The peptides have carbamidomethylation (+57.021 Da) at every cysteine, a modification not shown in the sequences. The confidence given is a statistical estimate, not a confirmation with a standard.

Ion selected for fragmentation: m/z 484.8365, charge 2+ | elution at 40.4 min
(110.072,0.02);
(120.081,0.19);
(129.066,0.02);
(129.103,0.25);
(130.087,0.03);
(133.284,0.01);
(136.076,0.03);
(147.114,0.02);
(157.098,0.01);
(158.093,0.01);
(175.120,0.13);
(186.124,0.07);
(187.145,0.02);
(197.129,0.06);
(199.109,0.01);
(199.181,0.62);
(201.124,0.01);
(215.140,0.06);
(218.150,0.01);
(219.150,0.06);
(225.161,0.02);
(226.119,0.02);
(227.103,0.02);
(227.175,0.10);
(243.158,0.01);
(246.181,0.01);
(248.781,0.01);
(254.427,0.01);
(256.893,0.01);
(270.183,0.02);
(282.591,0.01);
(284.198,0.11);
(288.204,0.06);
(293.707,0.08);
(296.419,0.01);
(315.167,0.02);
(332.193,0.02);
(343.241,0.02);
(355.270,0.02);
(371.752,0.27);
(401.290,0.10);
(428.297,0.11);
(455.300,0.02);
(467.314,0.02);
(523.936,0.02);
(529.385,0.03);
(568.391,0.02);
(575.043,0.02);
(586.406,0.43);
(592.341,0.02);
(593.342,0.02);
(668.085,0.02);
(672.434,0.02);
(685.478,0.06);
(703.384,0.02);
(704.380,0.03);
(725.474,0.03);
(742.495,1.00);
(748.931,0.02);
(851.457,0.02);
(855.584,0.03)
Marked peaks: 175.120 (y1+ +R), 288.204 (y2+ +L), 401.290 (y3+ +L), 529.385 (y4+ +K), 586.406 (y5+ +G), 293.707 (y5++), 685.478 (y6+ +V), 343.241 (y6++), 742.495 (y7+ +G), 371.752 (y7++), 855.584 (y8+ +I), 428.297 (y8++), 227.175 (b2+ +LI), 284.198 (b3+ +G), 158.093 (y1-NH3+), 725.474 (y7-NH3+), 199.181 (a2+), 129.103 (internal-GV-CO), 157.098 (internal-GV), 186.124 (internal-GK), 270.183 (internal-IGV), 355.270 (internal-KLL)
First choice: LIGVGKLLR
Probability: 0.99
Mods: none
Calculated mass: 967.6542 Da
Precursor mass error: +4.3 ppm
Bonds covered: 8 of 8
Protein: Splicing factor 3B subunit 3 (SF3B3, Q15393)
Protein positions: 960-968
Taxon: Homo sapiens
Observed mass: 967.658 Da

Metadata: The sample was obtained from Homo sapiens. Acquired with HCD fragmentation.